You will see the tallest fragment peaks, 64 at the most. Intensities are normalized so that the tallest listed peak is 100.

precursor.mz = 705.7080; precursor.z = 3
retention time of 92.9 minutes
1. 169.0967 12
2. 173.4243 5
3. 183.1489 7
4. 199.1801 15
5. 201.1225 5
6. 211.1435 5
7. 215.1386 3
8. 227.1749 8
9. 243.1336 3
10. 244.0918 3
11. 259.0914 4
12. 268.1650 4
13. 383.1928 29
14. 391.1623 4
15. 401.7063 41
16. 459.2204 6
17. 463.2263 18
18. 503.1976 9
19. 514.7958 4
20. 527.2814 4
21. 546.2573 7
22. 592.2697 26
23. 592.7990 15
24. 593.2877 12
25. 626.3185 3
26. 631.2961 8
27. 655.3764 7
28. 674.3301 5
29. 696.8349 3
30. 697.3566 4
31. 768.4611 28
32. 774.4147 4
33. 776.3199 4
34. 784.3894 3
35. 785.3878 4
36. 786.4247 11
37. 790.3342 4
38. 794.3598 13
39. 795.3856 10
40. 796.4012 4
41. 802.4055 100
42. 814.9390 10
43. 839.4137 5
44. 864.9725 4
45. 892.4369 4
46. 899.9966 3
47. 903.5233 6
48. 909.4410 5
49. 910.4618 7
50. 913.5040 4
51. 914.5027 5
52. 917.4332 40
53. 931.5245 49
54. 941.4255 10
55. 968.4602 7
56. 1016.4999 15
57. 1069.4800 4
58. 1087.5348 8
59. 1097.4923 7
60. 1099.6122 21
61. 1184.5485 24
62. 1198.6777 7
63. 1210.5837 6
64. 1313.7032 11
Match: KIVEQGIYPAVDPLESNSR
Estimated confidence: 0.99
Precursor mass error: +0.7 ppm; Explained intensity: 66%; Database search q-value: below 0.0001; Protein: ATP synthase subunit beta (atpD, C0DBM1); Location: 326-344; Protein's organism: [Clostridium] asparagiforme
Marked peaks: 463.2263 -> y4, 592.2697 -> y5 +E, 802.4055 -> y7 +PL, 401.7063 -> y7^2, 917.4332 -> y8 +D, 459.2204 -> y8^2, 1016.4999 -> y9 +V, 1087.5348 -> y10 +A, 592.7990 -> y11^2 +P, 674.3301 -> y12^2 +Y, 655.3764 -> b6, 768.4611 -> b7 +I, 931.5245 -> b8 +Y, 514.7958 -> b9^2 +P, 1099.6122 -> b10 +A, 1198.6777 -> b11 +V, 1313.7032 -> b12 +D, 784.3894 -> y7-18, 914.5027 -> b8-17, 903.5233 -> a8, 169.0967 -> PA internal, 183.1489 -> PL-28 internal, 211.1435 -> PL internal, 215.1386 -> LE-28 internal, 243.1336 -> LE internal, 268.1650 -> PAV internal, 383.1928 -> PAVD internal

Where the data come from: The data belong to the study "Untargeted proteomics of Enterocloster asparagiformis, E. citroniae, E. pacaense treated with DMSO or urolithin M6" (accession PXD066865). Experimental condition: material: cell lysate; treatment: vehicle (DMSO); time: 4 h. Proteolytic enzyme: trypsin. Acquisition instrument: Orbitrap Fusion.